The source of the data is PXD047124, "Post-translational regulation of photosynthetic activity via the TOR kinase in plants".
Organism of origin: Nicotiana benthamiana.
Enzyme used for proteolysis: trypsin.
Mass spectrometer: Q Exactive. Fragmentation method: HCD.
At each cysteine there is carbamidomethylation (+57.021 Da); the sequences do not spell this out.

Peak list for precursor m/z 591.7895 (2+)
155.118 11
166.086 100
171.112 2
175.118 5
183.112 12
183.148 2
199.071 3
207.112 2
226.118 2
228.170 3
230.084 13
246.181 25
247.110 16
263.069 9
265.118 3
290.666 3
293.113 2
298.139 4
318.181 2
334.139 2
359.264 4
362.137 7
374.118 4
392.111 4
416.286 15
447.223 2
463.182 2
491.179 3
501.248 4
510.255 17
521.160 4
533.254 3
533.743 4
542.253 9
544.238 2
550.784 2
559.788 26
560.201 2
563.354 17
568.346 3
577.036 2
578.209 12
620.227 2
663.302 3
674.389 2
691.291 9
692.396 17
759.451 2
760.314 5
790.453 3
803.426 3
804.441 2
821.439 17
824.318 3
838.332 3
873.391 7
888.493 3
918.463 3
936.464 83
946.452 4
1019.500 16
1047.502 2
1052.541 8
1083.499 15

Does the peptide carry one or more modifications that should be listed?
Yes. What should be reported: oxidation on M2.

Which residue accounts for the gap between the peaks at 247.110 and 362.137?
The residue mass of aspartate (D) is 115.027, which matches the gap of 115.027.

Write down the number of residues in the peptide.
The peptide is 10 residues long.

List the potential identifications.
VM[+15.9949]DEEFGIVK, confident

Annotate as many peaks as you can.
m/z 171.112: internal GI
m/z 183.112: b2-CH4SO
m/z 228.170: y2-H2O
m/z 246.181: y2
m/z 247.110: b2
m/z 263.069: internal M[+15.9949]D
m/z 298.139: b3-CH4SO
m/z 318.181: internal FGI
m/z 334.139: a3
m/z 359.264: y3
m/z 362.137: b3
m/z 374.118: internal DEE
m/z 392.111: internal M[+15.9949]DE
m/z 416.286: y4
m/z 447.223: internal EFGI
m/z 463.182: a4
m/z 491.179: b4
m/z 510.255: y9-CH4SO^2+
m/z 533.743: y9-NH3^2+
m/z 542.253: y9^2+
m/z 559.788: parent-CH4SO^2+
m/z 563.354: y5
m/z 620.227: b5
m/z 674.389: y6-H2O
m/z 692.396: y6
m/z 760.314: b7-CH4SO
m/z 803.426: y7-H2O
m/z 821.439: y7
m/z 824.318: b7
m/z 873.391: b8-CH4SO
m/z 936.464: y8
m/z 1019.500: y9-CH4SO
m/z 1083.499: y9